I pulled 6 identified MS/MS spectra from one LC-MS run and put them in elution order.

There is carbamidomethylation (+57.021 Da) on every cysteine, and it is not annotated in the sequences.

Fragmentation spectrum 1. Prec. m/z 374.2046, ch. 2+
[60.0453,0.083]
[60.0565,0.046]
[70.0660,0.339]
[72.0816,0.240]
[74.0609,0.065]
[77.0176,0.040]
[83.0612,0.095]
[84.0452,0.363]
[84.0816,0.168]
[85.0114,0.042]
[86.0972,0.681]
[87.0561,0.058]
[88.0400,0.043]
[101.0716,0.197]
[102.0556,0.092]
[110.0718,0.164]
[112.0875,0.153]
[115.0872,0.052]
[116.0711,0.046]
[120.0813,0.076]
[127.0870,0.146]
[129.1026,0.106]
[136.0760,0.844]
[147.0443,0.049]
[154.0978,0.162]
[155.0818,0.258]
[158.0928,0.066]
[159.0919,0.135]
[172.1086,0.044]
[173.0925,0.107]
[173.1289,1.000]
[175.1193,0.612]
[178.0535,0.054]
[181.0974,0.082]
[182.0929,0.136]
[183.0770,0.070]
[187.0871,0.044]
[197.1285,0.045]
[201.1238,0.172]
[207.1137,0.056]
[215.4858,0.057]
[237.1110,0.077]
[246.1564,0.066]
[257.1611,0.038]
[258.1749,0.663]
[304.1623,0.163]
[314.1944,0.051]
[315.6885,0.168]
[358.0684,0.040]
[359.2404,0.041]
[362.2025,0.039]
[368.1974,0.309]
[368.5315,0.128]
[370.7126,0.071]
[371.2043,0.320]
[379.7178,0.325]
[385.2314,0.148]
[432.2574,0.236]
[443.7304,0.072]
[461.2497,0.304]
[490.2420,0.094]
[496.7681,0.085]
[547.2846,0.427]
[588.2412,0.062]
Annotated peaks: a1 60.05, immonium V 72.08, immonium L/I 86.10, immonium D 88.04, immonium R-17 112.09, y1-17 158.09, a2 173.13, y1 175.12, b2 201.12, y2-17 257.16, y4 432.26, y5 547.28
Sequence: SLDSAVR
ID confidence: 0.85
Not ruled out: something else 0.15
Modifications: none
Error: +3.2 ppm
Backbone bonds with an ion: 3 of 6
Precursor neutral mass: 746.395 Da
Residues whose order the peaks leave open: S1-L2, S4-V6

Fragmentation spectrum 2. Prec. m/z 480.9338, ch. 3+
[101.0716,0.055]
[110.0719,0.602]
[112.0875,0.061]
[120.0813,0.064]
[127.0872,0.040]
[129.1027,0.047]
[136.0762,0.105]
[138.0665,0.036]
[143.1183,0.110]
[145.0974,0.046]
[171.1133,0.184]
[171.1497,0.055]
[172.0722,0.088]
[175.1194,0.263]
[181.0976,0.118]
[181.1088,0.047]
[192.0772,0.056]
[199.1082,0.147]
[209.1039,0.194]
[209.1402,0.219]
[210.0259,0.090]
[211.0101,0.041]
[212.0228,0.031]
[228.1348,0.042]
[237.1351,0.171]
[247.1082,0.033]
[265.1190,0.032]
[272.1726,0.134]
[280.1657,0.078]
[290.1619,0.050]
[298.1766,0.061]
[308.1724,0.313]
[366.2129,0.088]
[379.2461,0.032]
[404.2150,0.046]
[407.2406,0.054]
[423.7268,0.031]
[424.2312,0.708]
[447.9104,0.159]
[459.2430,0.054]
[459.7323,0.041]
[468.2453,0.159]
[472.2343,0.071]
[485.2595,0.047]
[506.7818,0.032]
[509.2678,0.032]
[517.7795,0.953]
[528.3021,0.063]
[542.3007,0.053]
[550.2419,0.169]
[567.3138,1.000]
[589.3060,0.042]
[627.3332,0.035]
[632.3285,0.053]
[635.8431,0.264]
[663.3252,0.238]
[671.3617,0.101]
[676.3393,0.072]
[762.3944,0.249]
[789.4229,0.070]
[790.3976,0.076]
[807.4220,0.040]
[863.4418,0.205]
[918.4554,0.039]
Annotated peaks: immonium Q 101.07, immonium H 110.07, immonium R-17 112.09, immonium F 120.08, a2 143.12, b2 171.11, NG internal 172.07, y1 175.12, AH-28 internal 181.11, AH internal 209.10, HV-28 internal 209.14, VQ internal 228.13, HV internal 237.14, b3-18 290.16, b3 308.17, a4 379.25, y7^2 404.22, b4 407.24, y11^3 424.23, y12^3 447.91, y8-18^2 459.24, y8-17^2 459.73, y8^2 468.25, y4-17 485.26, y9-17^2 509.27, y9^2 517.78, y10^2 567.31, y11-17^2 627.33, y5-17 632.33, y11^2 635.84, y12^2 671.36, y7-17 790.40, y7 807.42, y8-17 918.46
Sequence: VAHVVQSAFNGRR
ID confidence: 0.99
Not ruled out: none
Modifications: none
Error: +3.5 ppm
Backbone bonds with an ion: 7 of 12
Precursor neutral mass: 1439.780 Da
Residues whose order the peaks leave open: S7-R12

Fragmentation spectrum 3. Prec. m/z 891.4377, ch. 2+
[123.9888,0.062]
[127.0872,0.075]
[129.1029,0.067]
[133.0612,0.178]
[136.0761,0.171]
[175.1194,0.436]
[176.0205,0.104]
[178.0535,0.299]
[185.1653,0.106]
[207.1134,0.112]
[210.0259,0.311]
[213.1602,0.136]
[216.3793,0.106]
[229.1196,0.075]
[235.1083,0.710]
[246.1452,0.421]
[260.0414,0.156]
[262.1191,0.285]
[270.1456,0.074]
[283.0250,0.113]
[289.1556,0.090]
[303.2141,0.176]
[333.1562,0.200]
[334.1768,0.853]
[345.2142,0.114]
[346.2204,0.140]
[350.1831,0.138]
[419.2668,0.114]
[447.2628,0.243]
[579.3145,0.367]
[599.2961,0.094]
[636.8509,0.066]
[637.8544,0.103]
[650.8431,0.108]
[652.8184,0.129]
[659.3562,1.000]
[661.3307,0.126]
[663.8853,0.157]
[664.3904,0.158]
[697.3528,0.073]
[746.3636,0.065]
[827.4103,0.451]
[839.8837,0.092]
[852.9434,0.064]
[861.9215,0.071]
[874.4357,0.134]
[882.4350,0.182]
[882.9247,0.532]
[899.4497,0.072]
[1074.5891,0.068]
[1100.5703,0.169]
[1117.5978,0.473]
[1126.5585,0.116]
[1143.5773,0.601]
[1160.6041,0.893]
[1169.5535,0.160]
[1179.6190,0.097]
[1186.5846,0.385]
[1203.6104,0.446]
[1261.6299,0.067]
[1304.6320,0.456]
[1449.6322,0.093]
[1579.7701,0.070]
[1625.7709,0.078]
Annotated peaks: immonium Y 136.08, y1 175.12, b2 262.12, b3 333.16, y5 599.30, y11-17^2 652.82, y11^2 661.33, y6 746.36, parent-18^2 882.44, parent-17^2 882.92, b8 899.45, y11-17 1304.63
Sequence: FNAQPANRHFGYGFR
ID confidence: 0.99
Not ruled out: none
Modifications: none
Error: +3.5 ppm
Backbone bonds with an ion: 7 of 14
Precursor neutral mass: 1780.861 Da
Residues whose order the peaks leave open: F1-N2, P5-R8, G11-F14

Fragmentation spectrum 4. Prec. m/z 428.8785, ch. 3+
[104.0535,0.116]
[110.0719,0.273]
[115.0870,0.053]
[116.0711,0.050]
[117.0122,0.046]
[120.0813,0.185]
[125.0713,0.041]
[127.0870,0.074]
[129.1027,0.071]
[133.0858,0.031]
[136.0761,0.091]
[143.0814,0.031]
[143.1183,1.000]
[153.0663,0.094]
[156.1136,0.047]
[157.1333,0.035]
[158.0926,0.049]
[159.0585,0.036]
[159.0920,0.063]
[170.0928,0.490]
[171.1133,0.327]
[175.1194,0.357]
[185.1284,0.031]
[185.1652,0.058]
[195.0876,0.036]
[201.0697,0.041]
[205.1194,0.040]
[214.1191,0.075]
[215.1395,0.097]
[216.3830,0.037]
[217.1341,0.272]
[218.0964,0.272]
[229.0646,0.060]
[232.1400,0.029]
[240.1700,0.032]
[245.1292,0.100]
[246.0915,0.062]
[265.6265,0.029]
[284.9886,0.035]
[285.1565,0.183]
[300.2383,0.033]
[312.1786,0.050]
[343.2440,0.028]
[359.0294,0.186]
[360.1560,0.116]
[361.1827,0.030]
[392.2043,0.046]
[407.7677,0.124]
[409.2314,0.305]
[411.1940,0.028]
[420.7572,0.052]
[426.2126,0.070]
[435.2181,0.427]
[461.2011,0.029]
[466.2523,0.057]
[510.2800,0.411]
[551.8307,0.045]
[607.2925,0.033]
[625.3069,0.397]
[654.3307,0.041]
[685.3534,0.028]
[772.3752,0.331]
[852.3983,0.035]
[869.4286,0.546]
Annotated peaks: immonium M 104.05, immonium H 110.07, immonium F 120.08, a2 143.12, y1-17 158.09, b2 171.11, y1 175.12, y3^2 205.12, VN internal 214.12, PF-28 internal 217.13, NM-28 internal 218.10, PF internal 245.13, NM internal 246.09, b3 285.16, y2 312.18, PFD internal 360.16, y3-17 392.20, y3 409.23, y7-18^2 426.21, y7^2 435.22, PFDT internal 461.20, y4 510.28, y10^2 607.29, y5 625.31, y6 772.38, y7-17 852.40, y7 869.43
Sequence: AVNMPFDTPHR
ID confidence: 0.99
Not ruled out: none
Modifications: none
Error: +4.3 ppm
Backbone bonds with an ion: 10 of 10
Precursor neutral mass: 1283.614 Da
Residues whose order the peaks leave open: none

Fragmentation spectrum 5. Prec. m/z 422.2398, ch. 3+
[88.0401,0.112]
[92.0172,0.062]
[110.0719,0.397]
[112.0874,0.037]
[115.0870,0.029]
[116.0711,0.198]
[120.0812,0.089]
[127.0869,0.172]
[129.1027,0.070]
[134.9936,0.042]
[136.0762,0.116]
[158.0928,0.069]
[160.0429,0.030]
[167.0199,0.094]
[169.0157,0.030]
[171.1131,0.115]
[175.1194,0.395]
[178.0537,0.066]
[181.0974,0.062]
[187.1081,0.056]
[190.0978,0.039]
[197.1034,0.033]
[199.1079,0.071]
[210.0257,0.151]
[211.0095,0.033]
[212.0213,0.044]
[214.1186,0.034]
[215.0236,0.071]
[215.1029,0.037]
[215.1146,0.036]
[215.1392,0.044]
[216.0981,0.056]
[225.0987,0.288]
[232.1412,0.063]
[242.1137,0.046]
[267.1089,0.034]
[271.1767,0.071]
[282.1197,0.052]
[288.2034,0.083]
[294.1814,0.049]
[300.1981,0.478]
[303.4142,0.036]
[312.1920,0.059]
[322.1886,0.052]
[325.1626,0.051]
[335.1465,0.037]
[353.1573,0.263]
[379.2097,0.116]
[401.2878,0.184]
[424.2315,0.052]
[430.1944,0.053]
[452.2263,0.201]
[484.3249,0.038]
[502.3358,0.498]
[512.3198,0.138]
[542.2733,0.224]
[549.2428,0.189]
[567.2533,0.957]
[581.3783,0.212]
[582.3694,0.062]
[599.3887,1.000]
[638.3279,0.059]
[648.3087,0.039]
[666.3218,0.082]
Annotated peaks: immonium D 88.04, immonium H 110.07, immonium R-17 112.09, y1-17 158.09, AV internal 171.11, y1 175.12, PT-18 internal 181.10, VD-28 internal 187.11, a2 197.10, PT internal 199.11, VD internal 215.10, TL internal 215.14, SGA internal 216.10, b2 225.10, y2-17 271.18, b3 282.12, y2 288.20, PTL-18 internal 294.18, y5^2 300.20, PTL internal 312.19, a4 325.16, b4-18 335.15, b4 353.16, y3 401.29, a5 424.23, b5 452.23, y4-18 484.32, y4 502.34, b6-18 549.24, b6 567.25, y5-18 581.38, y5 599.39, a7 638.33, b7-18 648.31, b7 666.32
Sequence: HSGAVDVPTLLR
ID confidence: 0.99
Not ruled out: none
Modifications: none
Error: +3.2 ppm
Backbone bonds with an ion: 10 of 11
Precursor neutral mass: 1263.698 Da
Residues whose order the peaks leave open: H1-S2

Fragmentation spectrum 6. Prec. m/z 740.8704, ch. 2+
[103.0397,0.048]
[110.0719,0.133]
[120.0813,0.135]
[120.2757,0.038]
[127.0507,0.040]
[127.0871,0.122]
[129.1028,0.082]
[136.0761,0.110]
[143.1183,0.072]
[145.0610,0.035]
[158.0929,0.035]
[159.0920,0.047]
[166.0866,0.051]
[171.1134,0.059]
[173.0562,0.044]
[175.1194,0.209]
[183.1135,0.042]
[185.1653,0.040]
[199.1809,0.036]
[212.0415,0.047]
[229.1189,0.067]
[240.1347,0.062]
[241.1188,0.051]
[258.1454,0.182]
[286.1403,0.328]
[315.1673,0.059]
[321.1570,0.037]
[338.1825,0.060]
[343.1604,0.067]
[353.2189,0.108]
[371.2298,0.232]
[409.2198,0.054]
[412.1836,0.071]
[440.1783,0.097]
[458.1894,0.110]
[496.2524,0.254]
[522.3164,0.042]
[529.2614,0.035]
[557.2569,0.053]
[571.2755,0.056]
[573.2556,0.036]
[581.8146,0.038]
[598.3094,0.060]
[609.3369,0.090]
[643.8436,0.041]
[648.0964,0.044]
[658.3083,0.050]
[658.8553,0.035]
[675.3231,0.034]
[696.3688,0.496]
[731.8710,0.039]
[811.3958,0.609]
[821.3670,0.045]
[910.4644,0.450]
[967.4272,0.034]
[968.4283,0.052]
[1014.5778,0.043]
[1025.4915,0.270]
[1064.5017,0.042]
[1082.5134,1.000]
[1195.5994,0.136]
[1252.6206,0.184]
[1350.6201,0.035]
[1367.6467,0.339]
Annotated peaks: immonium Y 136.08, GL-28 internal 143.12, DG-28 internal 145.06, y1-17 158.09, GL internal 171.11, DG internal 173.06, y1 175.12, b2 229.12, a3 258.15, b3 286.14, y2-17 321.16, y2 338.18, DGLG internal 343.16, y3 409.22, y4 496.25, b6 571.28, y5 609.34, y13-18^2 675.32, y6 696.37, parent-18^2 731.87, y7 811.40, y8 910.46, y9 1025.49, y10-18 1064.50, y10 1082.51, y11 1195.60, y12 1252.62, y13-17 1350.62, y13 1367.65
Sequence: IDGLGDVDSISAYR
ID confidence: 0.99
Not ruled out: none
Modifications: none
Error: +3.9 ppm
Backbone bonds with an ion: 13 of 13
Precursor neutral mass: 1479.726 Da
Residues whose order the peaks leave open: none

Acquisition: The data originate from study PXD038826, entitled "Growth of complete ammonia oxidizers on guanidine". The biological material was derived from Candidatus Nitrospira inopinata. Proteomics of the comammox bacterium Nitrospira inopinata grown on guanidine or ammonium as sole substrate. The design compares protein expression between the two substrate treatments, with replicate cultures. For digestion, trypsin was used. Mass spectrometer: Q Exactive HF. Fragmentation method: HCD.